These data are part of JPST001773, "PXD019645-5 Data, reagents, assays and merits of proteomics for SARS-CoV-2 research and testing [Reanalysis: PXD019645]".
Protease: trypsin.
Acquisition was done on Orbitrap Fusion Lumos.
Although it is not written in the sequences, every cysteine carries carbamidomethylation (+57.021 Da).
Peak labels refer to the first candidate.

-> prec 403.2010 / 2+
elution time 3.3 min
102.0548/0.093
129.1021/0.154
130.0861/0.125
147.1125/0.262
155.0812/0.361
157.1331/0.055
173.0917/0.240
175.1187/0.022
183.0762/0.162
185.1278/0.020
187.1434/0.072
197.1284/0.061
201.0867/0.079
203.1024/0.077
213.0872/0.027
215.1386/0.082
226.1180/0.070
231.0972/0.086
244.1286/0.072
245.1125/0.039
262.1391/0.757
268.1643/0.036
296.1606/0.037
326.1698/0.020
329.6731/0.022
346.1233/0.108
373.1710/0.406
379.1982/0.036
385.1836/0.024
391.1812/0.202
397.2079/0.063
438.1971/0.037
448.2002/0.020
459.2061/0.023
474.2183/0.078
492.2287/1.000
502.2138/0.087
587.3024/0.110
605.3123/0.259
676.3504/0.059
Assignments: 147.1125 = y1 +K; 262.1391 = y2 +D; 391.1812 = y3 +E; 492.2287 = y4 +T; 605.3123 = y5 +L; 676.3504 = y6 +A; 201.0867 = b2 +EA; 129.1021 = y1-H2O; 130.0861 = y1-NH3; 244.1286 = y2-H2O; 245.1125 = y2-NH3; 373.1710 = y3-H2O; 474.2183 = y4-H2O; 587.3024 = y5-H2O; 329.6731 = y6-H2O(2+); 183.0762 = b2-H2O; 296.1606 = b3-H2O; 397.2079 = b4-H2O; 102.0548 = a1; 173.0917 = a2; 157.1331 = int. AL-CO; 185.1278 = int. AL; 187.1434 = int. LT-CO; 197.1284 = int. LT-H2O; 203.1024 = int. TE-CO; 213.0872 = int. TE-H2O; 215.1386 = int. LT; 231.0972 = int. TE; 346.1233 = int. TED; 459.2061 = int. LTED
First choice: EALTEDK, probability 99%
Mods: none
Chemical formula: C33H56N8O15
Precursor mass error: +1.2 ppm
Measured neutral mass: 804.387 Da
Order not fixed by the main ion series: none